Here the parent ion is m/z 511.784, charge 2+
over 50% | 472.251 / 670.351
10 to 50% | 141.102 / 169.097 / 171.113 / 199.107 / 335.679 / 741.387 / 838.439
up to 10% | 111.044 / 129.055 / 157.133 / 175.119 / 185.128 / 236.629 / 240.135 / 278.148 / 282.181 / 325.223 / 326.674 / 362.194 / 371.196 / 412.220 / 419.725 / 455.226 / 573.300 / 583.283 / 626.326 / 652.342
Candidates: {"LAPAPTPAER": "confident"}
Molecular formula: C45H75N13O14 | Share of listed intensity explained: 93% | Cleavages seen: 6 of 9 | Source protein: Zinc finger protein 219 (ZNF219, Q9P2Y4) | Location: 363-372 | Species: Homo sapiens | Order taken from the database: L1-A2, P7-E9
Interpreted peaks: int. AP-CO 141.102, a2 157.133, int. AP 169.097, int. PT-CO 171.113, y1 175.119, b2 185.128, int. PT 199.107, int. APA 240.135, y5-H2O++ 278.148, b3 282.181, y6-H2O++ 326.674, y6++ 335.679, y7-H2O++ 362.194, y7++ 371.196, y8++ 419.725, y4-NH3 455.226, y4 472.251, y5 573.300, y6-H2O 652.342, y6 670.351, y7 741.387, y8 838.439

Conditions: Organism of origin: Homo sapiens. These are HCD spectra.